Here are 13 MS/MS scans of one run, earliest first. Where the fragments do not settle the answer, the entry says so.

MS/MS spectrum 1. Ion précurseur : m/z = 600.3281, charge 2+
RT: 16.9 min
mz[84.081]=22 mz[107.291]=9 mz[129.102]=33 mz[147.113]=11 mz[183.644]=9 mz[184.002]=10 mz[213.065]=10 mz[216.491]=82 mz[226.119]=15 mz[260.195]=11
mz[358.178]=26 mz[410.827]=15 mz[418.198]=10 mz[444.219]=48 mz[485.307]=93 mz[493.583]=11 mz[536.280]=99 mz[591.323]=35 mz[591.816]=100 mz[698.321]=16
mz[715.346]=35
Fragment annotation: Imm-K-17 at 84.081, y1-18 at 129.102, y1 at 147.113, int PQ at 226.119, y2 at 260.195, b6(2+) at 358.178, b4 at 444.219, y4 at 485.307, precursor-18(2+) at 591.323, precursor-17(2+) at 591.816, b6-17 at 698.321, b6 at 715.346
Proposed peptides:
1) RTADRDPQLK (good)

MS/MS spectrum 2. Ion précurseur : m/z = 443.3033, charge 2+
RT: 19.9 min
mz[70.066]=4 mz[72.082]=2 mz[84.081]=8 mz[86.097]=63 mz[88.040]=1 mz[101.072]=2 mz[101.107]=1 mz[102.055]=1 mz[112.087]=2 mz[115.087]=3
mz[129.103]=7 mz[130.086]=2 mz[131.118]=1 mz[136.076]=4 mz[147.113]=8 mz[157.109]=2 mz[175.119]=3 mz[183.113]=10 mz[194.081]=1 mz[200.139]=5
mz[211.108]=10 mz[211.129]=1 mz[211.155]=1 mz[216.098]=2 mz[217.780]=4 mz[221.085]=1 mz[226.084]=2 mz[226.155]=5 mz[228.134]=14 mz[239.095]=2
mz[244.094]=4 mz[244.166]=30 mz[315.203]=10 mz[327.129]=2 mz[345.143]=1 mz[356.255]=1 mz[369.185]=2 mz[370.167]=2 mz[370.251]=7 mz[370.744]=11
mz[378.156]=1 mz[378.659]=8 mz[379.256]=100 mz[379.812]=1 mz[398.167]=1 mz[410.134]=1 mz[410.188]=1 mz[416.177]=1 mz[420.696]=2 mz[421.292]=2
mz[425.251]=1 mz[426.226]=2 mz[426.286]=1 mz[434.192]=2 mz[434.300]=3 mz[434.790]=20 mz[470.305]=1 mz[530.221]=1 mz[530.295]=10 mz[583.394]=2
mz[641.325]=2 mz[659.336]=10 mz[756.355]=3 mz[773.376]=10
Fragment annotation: Imm-V at 72.082, Imm-K-17 at 84.081, Imm-L/I at 86.097, Imm-K at 101.107, Imm-R-17 at 112.087, y1-18 at 129.103, y1-17 at 130.086, y1 at 147.113, b6(2+) at 370.251, precursor-18(2+) at 434.300, precursor-17(2+) at 434.790, b4 at 470.305, b5 at 583.394
Proposed peptides:
1) RVLTLRK (tentative)
2) RVITLRK (speculative)
Looks chimeric with: LNESQAPK/2 at m/z 443.74, with b2 at 228.134, y2 at 244.166, y3 at 315.203, y5 at 530.295, y6 at 659.336, y7 at 773.376

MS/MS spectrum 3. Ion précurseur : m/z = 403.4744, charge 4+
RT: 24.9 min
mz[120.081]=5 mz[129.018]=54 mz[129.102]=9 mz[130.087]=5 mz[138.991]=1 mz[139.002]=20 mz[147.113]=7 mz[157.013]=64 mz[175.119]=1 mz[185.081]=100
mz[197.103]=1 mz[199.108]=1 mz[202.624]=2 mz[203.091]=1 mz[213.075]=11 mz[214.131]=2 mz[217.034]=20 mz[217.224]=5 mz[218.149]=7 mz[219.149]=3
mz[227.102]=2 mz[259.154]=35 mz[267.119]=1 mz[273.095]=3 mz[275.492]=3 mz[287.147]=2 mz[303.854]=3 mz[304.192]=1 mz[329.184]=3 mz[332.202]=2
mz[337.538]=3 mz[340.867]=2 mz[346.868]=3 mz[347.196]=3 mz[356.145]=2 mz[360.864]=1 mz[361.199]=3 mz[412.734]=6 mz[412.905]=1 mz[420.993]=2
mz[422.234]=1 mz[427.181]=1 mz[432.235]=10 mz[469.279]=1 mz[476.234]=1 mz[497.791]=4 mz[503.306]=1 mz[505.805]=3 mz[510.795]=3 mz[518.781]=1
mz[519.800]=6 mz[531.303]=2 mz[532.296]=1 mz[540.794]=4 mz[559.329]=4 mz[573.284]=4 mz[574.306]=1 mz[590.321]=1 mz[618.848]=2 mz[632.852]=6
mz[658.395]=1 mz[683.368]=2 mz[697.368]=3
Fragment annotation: Imm-F at 120.081, y1-18 at 129.102, y1-17 at 130.087, y1 at 147.113, b2-17 at 197.103, b2 at 214.131, y2 at 218.149, b7(3+) at 275.492, y5(2+) at 287.147, y3-18 at 329.184, b9(3+) at 346.868, y3 at 347.196, int PEE at 356.145, y9(3+) at 360.864, b3 at 361.199, b7(2+) at 412.734, b11(3+) at 422.234, int PEEA at 427.181, b4 at 432.235, b8(2+) at 469.279, y4 at 476.234, a5 at 503.306, b9-18(2+) at 510.795, b9(2+) at 519.800, b5 at 531.303, y9(2+) at 540.794, b10-18(2+) at 559.329, y5 at 573.284, y10(2+) at 590.321, b11(2+) at 632.852, b12(2+) at 697.368
Proposed peptides:
1) GRFAVHRITPEEAK (firm)

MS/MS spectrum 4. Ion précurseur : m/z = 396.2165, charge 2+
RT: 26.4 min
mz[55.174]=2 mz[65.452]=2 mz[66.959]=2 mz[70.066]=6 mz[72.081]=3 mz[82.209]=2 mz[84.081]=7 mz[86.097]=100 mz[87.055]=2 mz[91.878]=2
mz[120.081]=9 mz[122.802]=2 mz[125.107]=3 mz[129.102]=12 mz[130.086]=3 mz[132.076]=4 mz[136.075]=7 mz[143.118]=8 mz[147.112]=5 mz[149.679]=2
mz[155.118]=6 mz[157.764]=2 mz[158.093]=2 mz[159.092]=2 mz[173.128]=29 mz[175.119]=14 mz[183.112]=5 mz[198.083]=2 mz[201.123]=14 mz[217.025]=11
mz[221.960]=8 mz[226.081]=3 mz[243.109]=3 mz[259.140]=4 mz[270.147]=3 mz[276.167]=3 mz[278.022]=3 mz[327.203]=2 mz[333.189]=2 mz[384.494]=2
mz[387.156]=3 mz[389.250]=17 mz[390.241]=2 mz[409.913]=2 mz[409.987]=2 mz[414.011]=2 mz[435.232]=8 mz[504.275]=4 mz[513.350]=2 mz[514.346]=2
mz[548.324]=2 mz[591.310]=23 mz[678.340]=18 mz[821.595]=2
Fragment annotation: Imm-L/I at 86.097, y1-17 at 158.093, a2 at 173.128, y1 at 175.119, b2-18 at 183.112, b2 at 201.123, y2-17 at 259.140, b3-18 at 270.147, y2 at 276.167, y3 at 389.250, y4 at 504.275, y5 at 591.310, y6 at 678.340
Proposed peptides:
1) LSSDLTR (firm)

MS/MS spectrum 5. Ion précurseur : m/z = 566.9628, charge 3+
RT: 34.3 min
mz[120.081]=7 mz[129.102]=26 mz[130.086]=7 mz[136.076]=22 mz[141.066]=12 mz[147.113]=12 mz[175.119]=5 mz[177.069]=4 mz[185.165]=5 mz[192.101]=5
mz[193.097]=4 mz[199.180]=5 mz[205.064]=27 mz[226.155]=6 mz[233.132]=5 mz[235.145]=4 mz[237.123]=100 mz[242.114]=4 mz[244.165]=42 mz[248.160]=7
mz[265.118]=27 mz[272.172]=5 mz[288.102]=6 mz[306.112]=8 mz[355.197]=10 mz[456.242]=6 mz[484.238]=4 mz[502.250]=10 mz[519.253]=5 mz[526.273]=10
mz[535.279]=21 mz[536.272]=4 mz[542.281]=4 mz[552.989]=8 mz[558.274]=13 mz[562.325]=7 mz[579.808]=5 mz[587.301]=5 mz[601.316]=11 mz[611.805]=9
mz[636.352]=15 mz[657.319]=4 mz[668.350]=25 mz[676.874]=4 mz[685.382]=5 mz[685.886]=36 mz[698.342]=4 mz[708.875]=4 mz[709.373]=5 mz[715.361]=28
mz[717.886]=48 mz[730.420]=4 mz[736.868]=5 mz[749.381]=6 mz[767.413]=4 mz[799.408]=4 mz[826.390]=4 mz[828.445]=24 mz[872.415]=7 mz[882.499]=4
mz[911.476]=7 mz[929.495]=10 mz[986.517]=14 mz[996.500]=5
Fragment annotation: y1-18 at 129.102, y1-17 at 130.086, Imm-Y at 136.076, y1 at 147.113, a2 at 237.123, y2 at 248.160, b2 at 265.118, y11-64(2+) at 579.808, y11(2+) at 611.805, y12-64(2+) at 636.352, y12(2+) at 668.350, y13-64(2+) at 685.886, y13-18(2+) at 708.875, y13-17(2+) at 709.373, y13(2+) at 717.886, y7 at 749.381, y14-64(2+) at 767.413, y14(2+) at 799.408
Proposed peptides:
1) TYVISRTEPVM(+15.99)GTTK (firm)
Looks chimeric with: M(+15.99)GTLNVEEPK/2 at m/z 567.28, with b2 at 205.064, y2 at 244.165, b3 at 306.112, y4 at 502.250, y5 at 601.316, y6 at 715.361, y7 at 828.445, y8 at 929.495, y9 at 986.517

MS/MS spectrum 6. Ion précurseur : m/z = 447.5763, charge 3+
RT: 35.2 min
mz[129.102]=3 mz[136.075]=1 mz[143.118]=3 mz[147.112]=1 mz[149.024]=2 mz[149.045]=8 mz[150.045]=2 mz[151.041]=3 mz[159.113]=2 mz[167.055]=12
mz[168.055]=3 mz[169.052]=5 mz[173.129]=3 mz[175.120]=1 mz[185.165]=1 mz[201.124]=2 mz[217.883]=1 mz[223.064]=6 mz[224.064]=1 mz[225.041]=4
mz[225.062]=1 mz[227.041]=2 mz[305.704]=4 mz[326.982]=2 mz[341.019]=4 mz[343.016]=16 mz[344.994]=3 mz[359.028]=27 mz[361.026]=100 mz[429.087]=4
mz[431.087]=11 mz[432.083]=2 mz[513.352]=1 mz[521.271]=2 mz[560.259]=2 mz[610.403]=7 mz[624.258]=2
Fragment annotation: a2 at 173.129, y1 at 175.120, b2 at 201.124, y5(2+) at 305.704, y4 at 513.352, y10(2+) at 521.271, y5 at 610.403
Proposed peptides:
1) LSVGGDSDPPLKR (good)

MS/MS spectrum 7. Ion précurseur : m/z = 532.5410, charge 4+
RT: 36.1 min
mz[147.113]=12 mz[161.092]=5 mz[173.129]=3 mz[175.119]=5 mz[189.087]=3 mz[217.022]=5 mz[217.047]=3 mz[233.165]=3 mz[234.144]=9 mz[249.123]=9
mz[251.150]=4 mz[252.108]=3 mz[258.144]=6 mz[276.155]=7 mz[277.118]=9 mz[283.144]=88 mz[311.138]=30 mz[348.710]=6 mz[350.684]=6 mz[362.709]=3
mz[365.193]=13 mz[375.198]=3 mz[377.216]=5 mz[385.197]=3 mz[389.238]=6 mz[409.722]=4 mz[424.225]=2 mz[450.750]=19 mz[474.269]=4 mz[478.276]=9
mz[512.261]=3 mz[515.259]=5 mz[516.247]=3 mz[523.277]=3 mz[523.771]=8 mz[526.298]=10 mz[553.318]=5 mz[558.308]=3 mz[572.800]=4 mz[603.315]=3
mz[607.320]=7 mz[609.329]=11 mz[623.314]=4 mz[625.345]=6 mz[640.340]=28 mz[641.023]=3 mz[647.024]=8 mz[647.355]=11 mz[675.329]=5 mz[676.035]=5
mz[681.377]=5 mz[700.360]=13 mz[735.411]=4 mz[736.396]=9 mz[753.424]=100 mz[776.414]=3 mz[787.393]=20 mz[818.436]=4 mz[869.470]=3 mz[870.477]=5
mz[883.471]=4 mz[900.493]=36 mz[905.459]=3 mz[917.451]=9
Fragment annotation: a2 at 161.092, y1 at 175.119, b2 at 189.087, y6(2+) at 409.722, y4 at 553.318, y9(2+) at 558.308, y16(3+) at 609.329, y17(3+) at 647.024, y17(3+) 13C at 647.355, y18(3+) at 676.035, y5 at 681.377, y6 at 818.436
Proposed peptides:
1) TSLSAGPRLEPSLHQHQLR (good)
Looks chimeric with: YFLNHIEK/2 at m/z 532.28, with y1 at 147.113, y2 at 276.155, b2 at 311.138, y3 at 389.238, b3 at 424.225, y4 at 526.298, y5 at 640.340, y6 at 753.424, y7 at 900.493, b7 at 917.451

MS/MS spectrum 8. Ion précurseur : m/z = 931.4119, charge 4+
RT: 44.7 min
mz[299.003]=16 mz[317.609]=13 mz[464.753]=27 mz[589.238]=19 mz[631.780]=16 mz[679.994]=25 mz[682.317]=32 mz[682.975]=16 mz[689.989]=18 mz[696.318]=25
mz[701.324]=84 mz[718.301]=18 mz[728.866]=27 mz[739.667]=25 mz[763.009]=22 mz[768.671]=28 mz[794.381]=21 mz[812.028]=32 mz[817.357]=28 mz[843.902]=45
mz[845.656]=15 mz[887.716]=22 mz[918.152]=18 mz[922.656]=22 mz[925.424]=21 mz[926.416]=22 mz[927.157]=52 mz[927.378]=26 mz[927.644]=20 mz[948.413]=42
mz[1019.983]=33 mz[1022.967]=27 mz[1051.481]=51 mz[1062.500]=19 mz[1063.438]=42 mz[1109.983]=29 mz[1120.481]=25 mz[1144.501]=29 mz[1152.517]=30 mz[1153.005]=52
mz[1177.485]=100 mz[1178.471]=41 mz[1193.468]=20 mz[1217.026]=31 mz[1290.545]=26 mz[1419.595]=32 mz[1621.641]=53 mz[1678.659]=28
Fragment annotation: y7(2+) at 464.753, b11(2+) at 589.238, y17(3+) at 682.317, y18(3+) at 701.324, b6 at 718.301, y12(2+) at 728.866, y19(3+) at 739.667, y20(3+) at 768.671, b7 at 817.357, y14(2+) at 843.902, precursor-17(4+) at 927.157, b8 at 948.413, y17(2+) at 1022.967, y18(2+) at 1051.481, b9 at 1063.438, y20(2+) at 1152.517, b11 at 1177.485, y21(2+) at 1217.026, b12 at 1290.545, b13 at 1419.595, b15 at 1621.641, b16 at 1678.659
Proposed peptides:
1) TDEDRTVMDGGLESDGPNM(+15.99)TENGLEDESRPQRR (good)

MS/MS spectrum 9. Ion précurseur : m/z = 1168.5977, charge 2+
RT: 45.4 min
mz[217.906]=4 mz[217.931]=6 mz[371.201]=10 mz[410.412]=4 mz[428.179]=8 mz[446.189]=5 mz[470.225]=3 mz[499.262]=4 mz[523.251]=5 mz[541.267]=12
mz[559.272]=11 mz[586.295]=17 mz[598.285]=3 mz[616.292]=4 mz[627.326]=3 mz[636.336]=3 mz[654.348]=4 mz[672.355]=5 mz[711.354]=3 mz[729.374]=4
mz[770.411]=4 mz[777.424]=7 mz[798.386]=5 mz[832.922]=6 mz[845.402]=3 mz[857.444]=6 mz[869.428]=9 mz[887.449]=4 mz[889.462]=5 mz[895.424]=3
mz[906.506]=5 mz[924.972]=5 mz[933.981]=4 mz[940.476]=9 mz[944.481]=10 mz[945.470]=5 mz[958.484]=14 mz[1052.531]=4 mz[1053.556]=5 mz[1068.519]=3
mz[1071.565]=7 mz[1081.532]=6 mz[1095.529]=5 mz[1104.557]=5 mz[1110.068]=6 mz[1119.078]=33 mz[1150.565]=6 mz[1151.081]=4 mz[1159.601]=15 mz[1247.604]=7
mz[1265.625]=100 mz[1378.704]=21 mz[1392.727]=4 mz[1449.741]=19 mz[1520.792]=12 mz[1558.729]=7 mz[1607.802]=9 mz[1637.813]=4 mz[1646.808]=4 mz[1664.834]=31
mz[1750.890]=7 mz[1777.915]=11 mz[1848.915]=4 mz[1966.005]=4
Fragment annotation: y3 at 371.201, b5-18 at 470.225, y4 at 499.262, b6-18 at 541.267, b6 at 559.272, y5 at 586.295, b7-18 at 654.348, b7 at 672.355, b8-18 at 711.354, b8 at 729.374, y7 at 770.411, b9-18 at 798.386, y17(2+) at 832.922, y8 at 857.444, b10-18 at 869.428, b10 at 887.449, y18(2+) at 889.462, y19(2+) at 924.972, b11-18 at 940.476, y9 at 944.481, b11 at 958.484, b12-18 at 1053.556, y22(2+) at 1068.519, b12 at 1071.565, y10 at 1081.532, b23(2+) at 1095.529, y11-18 at 1150.565, precursor-18(2+) at 1159.601, y12-18 at 1247.604, y12 at 1265.625, y13 at 1378.704, b15 at 1392.727, y14 at 1449.741, y15 at 1520.792, y16 at 1607.802, b18 at 1637.813, y17-18 at 1646.808, y17 at 1664.834, b19 at 1750.890, y18 at 1777.915, b21 at 1966.005
Proposed peptides:
1) LSASEALGSAALPSHSSAISQHSK (firm)

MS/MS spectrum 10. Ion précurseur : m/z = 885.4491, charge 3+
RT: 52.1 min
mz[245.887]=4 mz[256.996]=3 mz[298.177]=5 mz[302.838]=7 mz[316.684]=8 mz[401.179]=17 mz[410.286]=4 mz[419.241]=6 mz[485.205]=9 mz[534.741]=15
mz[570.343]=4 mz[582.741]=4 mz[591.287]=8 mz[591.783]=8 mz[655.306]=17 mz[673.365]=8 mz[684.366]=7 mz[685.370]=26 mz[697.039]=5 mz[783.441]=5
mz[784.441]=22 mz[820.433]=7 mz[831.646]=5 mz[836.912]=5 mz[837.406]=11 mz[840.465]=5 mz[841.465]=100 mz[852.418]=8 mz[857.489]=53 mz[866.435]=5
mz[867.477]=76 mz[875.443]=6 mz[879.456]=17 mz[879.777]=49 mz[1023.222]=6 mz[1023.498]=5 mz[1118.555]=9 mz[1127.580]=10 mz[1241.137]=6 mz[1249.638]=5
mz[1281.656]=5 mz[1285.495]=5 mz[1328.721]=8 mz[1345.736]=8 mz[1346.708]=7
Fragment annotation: y5(2+) at 316.684, b3 at 401.179, y3 at 419.241, b8(2+) at 485.205, b9(2+) at 534.741, b10(2+) at 591.287, b10(2+) 13C at 591.783, b11(2+) at 655.306, y12(2+) at 673.365, precursor-18(3+) at 879.456, precursor-17(3+) at 879.777, b20(2+) at 1118.555, y20(2+) at 1127.580, y22(2+) at 1249.638, y12-17 at 1328.721, y12 at 1345.736
Proposed peptides:
1) REDQSSHEVLQPLLSSSEGRPFR (good)

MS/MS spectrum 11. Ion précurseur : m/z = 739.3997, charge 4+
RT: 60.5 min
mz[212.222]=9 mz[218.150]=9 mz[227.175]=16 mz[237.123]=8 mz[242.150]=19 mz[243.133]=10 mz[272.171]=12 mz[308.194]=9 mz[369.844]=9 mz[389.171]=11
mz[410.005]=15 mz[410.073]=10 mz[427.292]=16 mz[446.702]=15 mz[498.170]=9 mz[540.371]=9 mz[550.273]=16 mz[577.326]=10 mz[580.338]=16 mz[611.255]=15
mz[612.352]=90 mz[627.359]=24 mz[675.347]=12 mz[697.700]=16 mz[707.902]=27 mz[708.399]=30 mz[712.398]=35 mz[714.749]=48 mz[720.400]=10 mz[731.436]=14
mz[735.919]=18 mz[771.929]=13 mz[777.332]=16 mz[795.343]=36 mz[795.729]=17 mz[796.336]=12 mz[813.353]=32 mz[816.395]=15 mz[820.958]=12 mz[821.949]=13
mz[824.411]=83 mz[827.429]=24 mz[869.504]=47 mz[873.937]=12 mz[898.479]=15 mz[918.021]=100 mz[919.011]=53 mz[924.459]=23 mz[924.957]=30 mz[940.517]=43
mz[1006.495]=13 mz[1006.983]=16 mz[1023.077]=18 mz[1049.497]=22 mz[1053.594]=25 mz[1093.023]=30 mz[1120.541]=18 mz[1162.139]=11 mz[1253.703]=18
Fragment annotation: int PPL at 308.194, b8-18(2+) at 446.702, b4 at 498.170, y4 at 577.326, b5 at 611.255, y16(3+) at 612.352, y19(3+) at 714.749, y12(2+) at 735.919, b7-18 at 795.343, b7-17 at 796.336, b7 at 813.353, y14(2+) at 820.958, y15(2+) at 869.504, y16(2+) at 918.021, y18(2+) at 1023.077, b10 at 1120.541
Proposed peptides:
1) NHMDITTPPLPPVAPEVLRVAEHRHK (good)

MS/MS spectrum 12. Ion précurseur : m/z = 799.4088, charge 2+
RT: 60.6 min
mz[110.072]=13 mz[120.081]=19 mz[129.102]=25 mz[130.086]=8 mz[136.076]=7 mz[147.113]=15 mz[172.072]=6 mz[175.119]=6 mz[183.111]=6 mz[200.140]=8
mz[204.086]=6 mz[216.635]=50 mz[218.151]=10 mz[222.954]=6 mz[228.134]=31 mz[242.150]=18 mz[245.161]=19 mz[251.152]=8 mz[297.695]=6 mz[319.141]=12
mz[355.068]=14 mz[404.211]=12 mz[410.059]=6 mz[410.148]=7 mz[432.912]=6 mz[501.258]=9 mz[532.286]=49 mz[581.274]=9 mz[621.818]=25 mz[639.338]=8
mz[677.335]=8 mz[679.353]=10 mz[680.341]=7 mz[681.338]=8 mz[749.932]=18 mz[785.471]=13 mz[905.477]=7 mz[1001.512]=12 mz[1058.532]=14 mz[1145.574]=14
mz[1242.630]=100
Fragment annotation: Imm-F at 120.081, Imm-Y at 136.076, y1 at 175.119, a3 at 200.140, b3 at 228.134, int LQ at 242.150, y8(2+) at 501.258, y4 at 532.286, y11(2+) at 621.818, b8-17 at 677.335, y5 at 679.353, y8 at 1001.512, y9 at 1058.532, y10 at 1145.574, y11 at 1242.630
Proposed peptides:
1) GGLQPSGPPQFPPYR (firm)

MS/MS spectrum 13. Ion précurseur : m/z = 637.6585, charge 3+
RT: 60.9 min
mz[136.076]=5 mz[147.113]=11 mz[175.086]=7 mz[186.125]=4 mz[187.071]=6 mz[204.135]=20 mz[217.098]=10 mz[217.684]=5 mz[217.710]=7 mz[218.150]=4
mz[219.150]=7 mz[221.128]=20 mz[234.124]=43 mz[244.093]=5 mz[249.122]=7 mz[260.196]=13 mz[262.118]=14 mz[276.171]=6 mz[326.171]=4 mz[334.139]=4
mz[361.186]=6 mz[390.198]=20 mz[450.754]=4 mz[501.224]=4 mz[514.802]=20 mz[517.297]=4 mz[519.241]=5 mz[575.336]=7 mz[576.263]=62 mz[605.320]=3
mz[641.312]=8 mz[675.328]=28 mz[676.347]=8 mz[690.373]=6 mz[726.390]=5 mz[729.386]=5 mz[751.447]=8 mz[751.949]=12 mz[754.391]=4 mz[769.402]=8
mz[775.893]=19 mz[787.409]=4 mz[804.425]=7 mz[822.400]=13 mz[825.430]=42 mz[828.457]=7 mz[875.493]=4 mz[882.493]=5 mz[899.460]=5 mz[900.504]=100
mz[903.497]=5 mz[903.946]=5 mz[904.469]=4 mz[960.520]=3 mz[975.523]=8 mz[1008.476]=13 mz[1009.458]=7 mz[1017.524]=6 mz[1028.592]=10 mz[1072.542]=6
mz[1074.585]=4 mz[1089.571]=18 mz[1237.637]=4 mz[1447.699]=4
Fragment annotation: y1 at 147.113, y2-18 at 186.125, int GE at 187.071, y2 at 204.135, a2 at 234.124, int GEG at 244.093, b2 at 262.118, int GEF at 334.139, b3 at 361.186, y4 at 390.198, y5-18 at 501.224, y5 at 519.241, y6 at 576.263, y7 at 675.328, y15(2+) at 775.893, b7-17 at 787.409, b7 at 804.425, y8 at 822.400, y16(2+) at 825.430, b8 at 903.497, b9 at 960.520, y10 at 1008.476, b10-17 at 1072.542, b10 at 1089.571
Proposed peptides:
1) NFVTRVSVGEFVGEGEGK (firm)

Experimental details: Sample source (organism): Mus musculus. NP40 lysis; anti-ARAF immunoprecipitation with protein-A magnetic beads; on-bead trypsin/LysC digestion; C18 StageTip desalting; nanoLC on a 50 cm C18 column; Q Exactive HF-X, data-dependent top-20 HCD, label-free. Sample details: strain: NRAS-mutated mouse melanoma cells; material: cultured melanoma cells; medium: HAM F-12 with 10% fetal bovine serum; extract: anti-ARAF immunoprecipitation, on-bead tryptic digest. The sample was digested using trypsin. Spectra from Q Exactive HF-X, fragmentation method HCD.